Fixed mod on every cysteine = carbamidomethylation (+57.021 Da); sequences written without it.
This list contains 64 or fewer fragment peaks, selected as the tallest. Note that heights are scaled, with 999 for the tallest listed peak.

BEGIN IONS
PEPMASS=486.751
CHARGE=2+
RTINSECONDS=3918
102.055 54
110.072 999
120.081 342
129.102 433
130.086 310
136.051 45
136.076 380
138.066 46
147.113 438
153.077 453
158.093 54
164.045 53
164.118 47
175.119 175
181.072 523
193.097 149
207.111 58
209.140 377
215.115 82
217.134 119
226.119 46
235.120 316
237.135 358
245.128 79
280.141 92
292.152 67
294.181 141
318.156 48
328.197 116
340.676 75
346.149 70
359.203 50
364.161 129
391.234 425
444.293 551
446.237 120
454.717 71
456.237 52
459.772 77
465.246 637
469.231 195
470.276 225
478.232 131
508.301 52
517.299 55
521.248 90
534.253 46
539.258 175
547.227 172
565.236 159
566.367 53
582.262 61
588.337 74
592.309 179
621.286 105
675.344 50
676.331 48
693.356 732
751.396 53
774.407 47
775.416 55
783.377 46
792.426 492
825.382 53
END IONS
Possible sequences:
1. [+43.0058]-HVTNSPFK	high, 99%
Calculated monoisotopic mass: 971.4825 Da
Intensity explained: 52%
Cleavages seen: 6 of 7
Protein: Filamin-C (FLNC, Q14315)
Protein's organism: Homo sapiens
Order taken from the database: N4-S5
Fragment matches:
y1 147.113
y2 294.181
y3 391.234
y5 592.309
y6 693.356
y7 792.426
b1 181.072
b2 280.141
b5 582.262
y1-18 129.102
y1-17 130.086
y6-18 675.344
y6-17 676.331
b5-17 565.236
a1 153.077
precursor-17^2 478.232
int(PF-28) 217.134
int(PF) 245.128
H immonium 110.072
F immonium 120.081

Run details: Sample source (organism): Homo sapiens. Digestion: trypsin. Spectra were acquired by HCD fragmentation.